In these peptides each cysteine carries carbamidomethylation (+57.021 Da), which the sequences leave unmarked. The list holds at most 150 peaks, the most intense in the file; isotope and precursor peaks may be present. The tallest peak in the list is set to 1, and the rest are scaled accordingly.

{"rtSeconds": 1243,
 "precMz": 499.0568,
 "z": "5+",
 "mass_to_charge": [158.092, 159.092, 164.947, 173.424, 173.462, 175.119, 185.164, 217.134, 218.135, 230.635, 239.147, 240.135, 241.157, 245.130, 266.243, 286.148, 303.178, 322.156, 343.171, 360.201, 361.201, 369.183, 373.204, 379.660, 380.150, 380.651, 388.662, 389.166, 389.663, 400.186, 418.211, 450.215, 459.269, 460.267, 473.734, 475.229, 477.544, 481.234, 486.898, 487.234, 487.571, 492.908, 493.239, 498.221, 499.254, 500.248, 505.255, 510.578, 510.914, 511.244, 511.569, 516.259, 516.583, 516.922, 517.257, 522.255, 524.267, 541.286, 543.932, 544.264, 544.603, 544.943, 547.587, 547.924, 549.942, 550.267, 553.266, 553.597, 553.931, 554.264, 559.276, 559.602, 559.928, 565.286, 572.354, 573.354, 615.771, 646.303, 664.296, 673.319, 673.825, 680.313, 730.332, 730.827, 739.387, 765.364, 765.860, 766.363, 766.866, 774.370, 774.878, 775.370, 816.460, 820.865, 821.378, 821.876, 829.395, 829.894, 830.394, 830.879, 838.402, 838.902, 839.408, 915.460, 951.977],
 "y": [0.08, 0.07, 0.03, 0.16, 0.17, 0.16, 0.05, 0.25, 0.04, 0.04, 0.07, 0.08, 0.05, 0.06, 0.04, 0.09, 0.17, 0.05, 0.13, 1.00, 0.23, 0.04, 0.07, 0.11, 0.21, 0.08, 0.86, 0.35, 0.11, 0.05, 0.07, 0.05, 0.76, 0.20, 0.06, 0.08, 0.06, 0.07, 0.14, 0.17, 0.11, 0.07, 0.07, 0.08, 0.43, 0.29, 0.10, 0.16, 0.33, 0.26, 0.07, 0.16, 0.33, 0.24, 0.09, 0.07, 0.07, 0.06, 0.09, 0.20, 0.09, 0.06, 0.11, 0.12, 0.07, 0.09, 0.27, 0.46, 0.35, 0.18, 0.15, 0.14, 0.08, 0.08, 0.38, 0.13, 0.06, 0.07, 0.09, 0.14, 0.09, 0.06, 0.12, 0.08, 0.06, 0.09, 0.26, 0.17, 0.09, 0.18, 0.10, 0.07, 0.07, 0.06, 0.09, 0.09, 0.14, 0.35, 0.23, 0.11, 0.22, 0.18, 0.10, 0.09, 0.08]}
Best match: QKENETNAGRPHNAQPFLVGGAR
Posterior probability: 90%
Calculated mass: 2490.2476 Da
Share of listed intensity explained: 44%
Bonds covered: 9 of 22
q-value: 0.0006
Protein: Autotransporter beta-domain protein (HMPREF0397_1283, D5RDJ8)
Protein positions: 363-385
Observed mass: 2490.248 Da
Peak assignments:
158.092  y1-NH3
175.119  y1
217.134  internal PF-CO
218.135  internal PF-CO M+1
239.147  b2-H2O
240.135  b2-NH3
245.130  internal PF
286.148  y3-NH3
303.178  y3
343.171  y4-NH3
360.201  y4
361.201  y4 M+1
369.183  b3-NH3
459.269  y5
492.908  b13+++
493.239  b13+++ M+1
516.583  b14+++
516.922  b14+++ M+1
517.257  b14+++ M+2
559.276  b15+++
572.354  y6
573.354  y6 M+1
673.319  b12-NH3++
673.825  b12-NH3++ M+1
730.332  b6
765.364  b14-H2O++
765.860  b14-NH3++
766.363  b14-NH3++ M+1
766.866  b14-NH3++ M+2
774.370  b14++
774.878  b14++ M+1
829.395  b15-H2O++
829.894  b15-NH3++
830.394  b15-NH3++ M+1
838.402  b15++
838.902  b15++ M+1
839.408  b15++ M+2

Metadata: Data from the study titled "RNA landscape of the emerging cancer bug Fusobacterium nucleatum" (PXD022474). The biological material was derived from Fusobacterium nucleatum subsp. nucleatum ATCC 23726. Sample details: strain: ATCC 23726. enzyme=trypsin. Spectra were recorded on Orbitrap Fusion using HCD fragmentation.